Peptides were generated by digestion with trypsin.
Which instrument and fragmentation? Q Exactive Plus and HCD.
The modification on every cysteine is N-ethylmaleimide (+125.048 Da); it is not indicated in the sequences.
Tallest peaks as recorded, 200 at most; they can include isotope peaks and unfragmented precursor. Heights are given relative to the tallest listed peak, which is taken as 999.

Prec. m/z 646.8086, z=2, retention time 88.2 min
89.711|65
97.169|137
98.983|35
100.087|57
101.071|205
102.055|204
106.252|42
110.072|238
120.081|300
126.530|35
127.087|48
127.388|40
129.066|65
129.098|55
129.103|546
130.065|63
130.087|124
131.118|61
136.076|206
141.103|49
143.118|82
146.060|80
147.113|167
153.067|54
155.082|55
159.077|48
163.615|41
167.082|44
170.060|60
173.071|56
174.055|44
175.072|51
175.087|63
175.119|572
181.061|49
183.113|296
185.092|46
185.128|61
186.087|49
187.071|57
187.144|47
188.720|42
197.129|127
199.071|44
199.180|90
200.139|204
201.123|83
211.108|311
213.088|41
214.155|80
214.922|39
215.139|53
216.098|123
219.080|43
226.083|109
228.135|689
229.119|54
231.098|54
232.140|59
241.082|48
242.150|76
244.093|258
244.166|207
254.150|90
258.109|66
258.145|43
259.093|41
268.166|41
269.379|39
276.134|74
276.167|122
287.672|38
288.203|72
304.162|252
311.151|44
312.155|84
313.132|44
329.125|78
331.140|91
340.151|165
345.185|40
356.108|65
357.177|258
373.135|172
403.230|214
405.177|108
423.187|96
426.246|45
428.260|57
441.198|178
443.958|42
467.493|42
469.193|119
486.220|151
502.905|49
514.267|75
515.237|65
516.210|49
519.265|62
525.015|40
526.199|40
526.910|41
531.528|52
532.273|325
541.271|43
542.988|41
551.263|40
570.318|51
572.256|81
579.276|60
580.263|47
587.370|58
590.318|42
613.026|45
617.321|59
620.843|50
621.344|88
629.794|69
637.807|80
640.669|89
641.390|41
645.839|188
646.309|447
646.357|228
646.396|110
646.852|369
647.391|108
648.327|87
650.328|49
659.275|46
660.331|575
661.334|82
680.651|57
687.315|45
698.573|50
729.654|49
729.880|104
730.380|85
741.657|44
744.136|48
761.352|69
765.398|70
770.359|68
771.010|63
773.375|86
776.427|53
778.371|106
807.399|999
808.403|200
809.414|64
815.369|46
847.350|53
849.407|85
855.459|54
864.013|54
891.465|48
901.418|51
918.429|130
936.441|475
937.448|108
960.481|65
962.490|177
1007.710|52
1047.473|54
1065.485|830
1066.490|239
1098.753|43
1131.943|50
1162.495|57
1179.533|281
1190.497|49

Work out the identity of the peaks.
{"175.119": "y1 +R", "304.162": "y2 +E", "403.230": "y3 +V", "532.273": "y4 +E", "660.331": "y5 +Q", "807.399": "y6 +F", "936.441": "y7 +E", "1065.485": "y8 +E", "1179.533": "y9 +N", "228.135": "b2 +LN", "357.177": "b3 +E", "486.220": "b4 +E", "761.352": "b6 +FQ", "514.267": "y4-H2O", "918.429": "y7-H2O", "1047.473": "y8-H2O", "1162.495": "y9-NH3", "211.108": "b2-NH3", "340.151": "b3-NH3", "469.193": "b4-NH3", "200.139": "a2", "637.807": "parent-H2O²⁺", "201.123": "internal-EV-CO", "216.098": "internal-NE-CO", "226.083": "internal-NE-H2O", "229.119": "internal-EV", "231.098": "internal-EE-CO", "241.082": "internal-EE-H2O", "244.093": "internal-NE", "258.109": "internal-QE", "259.093": "internal-EE", "276.134": "internal-FQ", "373.135": "internal-NEE", "405.177": "internal-EFQ", "101.071": "imm(Q)", "102.055": "imm(E)", "120.081": "imm(F)", "661.334": "y5 isotope", "808.403": "y6 isotope", "809.414": "y6 2nd isotope", "937.448": "y7 isotope", "1066.490": "y8 isotope"}

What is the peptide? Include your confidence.
LNEEFQEVER
Reliability: 0.99

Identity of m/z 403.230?
The signal at m/z 403.230 corresponds to y3, namely the last 3 residues (VER), charge 1+.

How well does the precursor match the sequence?
Taking 646.8095 as the calculated m/z, the error equals -1.4 ppm.

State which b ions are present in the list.
b2, b3, b4 and b6.

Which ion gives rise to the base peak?
The signal at m/z 807.399 corresponds to y6, namely the last 6 residues (FQEVER), charge 1+.